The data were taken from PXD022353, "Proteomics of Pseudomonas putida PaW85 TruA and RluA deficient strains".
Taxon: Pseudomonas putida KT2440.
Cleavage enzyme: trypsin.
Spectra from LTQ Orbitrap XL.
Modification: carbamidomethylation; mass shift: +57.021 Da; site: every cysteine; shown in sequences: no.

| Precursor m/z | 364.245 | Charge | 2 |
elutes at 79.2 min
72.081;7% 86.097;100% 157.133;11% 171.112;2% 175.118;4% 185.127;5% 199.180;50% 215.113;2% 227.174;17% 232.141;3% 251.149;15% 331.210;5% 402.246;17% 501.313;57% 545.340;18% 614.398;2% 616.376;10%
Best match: LIVAVGR
Estimated confidence: 0.99
Modifications: none
Theoretical neutral mass: 726.4752 Da
Cleavages seen: 6 of 6
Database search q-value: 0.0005
Order not shown by the fragments: none
Interpreted peaks: 175.118: y1 | 232.141: y2 | 331.210: y3 | 402.246: y4 | 501.313: y5 | 614.398: y6 | 227.174: b2 | 215.113: y2-NH3 | 199.180: a2 | 171.112: internal VA | 72.081: imm V | 86.097: imm L/I